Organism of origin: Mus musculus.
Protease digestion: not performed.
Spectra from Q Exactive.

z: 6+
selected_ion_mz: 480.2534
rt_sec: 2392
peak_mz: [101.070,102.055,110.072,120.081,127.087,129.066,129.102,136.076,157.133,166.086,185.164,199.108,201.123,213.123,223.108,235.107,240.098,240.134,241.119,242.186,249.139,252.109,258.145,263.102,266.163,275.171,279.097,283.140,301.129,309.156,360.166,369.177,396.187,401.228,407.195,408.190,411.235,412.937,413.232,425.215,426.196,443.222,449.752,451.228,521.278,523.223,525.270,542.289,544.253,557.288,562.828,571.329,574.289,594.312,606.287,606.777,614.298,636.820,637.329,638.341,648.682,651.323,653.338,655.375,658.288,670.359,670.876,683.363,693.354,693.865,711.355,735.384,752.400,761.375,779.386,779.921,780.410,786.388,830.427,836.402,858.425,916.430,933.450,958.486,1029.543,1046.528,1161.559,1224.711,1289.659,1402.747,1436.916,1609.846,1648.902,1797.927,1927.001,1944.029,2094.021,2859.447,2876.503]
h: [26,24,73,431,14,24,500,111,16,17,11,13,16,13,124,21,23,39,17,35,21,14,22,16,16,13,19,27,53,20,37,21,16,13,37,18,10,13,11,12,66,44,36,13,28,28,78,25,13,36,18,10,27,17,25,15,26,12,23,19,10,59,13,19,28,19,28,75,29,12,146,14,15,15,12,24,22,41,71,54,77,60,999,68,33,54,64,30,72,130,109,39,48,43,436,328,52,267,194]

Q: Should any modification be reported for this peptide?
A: Nope.

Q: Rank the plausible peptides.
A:
1. KEQGVLKDFLKNHKYDPGQKYHFG, high, 99%

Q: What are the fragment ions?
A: 101.070: Imm-Q, 102.055: Imm-E, 110.072: Imm-H, 120.081: Imm-F, 136.076: Imm-Y, 223.108: y2, 235.107: int. DF-28, 240.134: b2-18, 241.119: b2-17, 242.186: int. LK, 252.109: int. NH, 258.145: b2, 263.102: int. DF, 266.163: int. HK, 279.097: int. YD, 283.140: int. PGQ, 301.129: int. YH, 360.166: y3, 369.177: b3-17, 411.235: int. PGQK, 425.215: b4-18, 426.196: b4-17, 443.222: b4, 449.752: b8^2, 523.223: y4, 525.270: b5-17, 542.289: b5, 544.253: int. HKYD, 638.341: b6-17, 648.682: b16^3, 651.323: y5, 655.375: b6, 711.355: int. PGQKYH, 779.386: y6, 836.402: y7, 916.430: y8-17, 933.450: y8, 1648.902: b14-17, 1927.001: b16-17, 1944.029: b16, 2094.021: y17

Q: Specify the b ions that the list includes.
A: b2, b4, b5, b6, b8 and b16.